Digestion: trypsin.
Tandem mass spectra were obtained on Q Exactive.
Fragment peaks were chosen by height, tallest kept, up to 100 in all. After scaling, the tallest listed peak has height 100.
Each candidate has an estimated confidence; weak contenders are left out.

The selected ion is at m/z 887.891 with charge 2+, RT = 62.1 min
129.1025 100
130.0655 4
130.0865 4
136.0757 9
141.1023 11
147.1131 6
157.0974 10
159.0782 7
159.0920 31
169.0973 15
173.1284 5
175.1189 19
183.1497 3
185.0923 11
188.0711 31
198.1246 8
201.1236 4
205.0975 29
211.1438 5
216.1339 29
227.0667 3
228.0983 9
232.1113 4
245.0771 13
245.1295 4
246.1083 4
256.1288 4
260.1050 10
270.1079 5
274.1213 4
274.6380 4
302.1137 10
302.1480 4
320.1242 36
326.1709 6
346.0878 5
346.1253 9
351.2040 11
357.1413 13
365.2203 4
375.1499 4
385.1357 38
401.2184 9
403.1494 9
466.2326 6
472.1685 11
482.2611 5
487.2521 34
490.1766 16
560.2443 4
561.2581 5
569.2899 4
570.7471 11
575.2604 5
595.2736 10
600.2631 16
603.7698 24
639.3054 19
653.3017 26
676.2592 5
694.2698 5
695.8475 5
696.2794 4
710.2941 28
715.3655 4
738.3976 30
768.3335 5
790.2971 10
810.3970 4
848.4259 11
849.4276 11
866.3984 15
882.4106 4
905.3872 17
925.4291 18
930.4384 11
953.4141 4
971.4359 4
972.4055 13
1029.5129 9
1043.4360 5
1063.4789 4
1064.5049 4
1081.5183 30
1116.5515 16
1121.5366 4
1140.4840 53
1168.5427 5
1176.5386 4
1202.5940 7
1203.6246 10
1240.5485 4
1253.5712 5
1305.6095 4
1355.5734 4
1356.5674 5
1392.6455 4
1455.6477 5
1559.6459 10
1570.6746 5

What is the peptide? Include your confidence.
SKPGDDPLDGVSGTEDW 99%

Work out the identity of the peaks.
internal PGDD = 385.1357, y_2 = 320.1242, W immonium = 159.0920, b_11 = 1081.5183, b_2 = 216.1339, y_1 = 205.0975, b_9 = 925.4291, b_6 = 600.2631, internal PGDDPL = 595.2736, y_2-H2O = 302.1137, y_15 = 1559.6459, internal TED = 346.1253, internal SGT-H2O = 228.0983, b_2-H2O = 198.1246, internal DPL = 326.1709, internal PLDGV = 482.2611, internal PGD = 270.1079, b_16 = 1570.6746, y_6-H2O = 676.2592, y_6 = 694.2698, b_12 = 1168.5427, b_15 = 1455.6477, b_11-NH3 = 1064.5049, internal SGT = 246.1083, b_8 = 810.3970, internal PLDGVS = 569.2899, internal SGTE = 375.1499

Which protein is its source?
PEGA domain-containing protein (MXAN_2481, Q1D9H2), residues 444 to 460.

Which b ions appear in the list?
b2, b6, b8, b9, b11, b12, b15 and b16.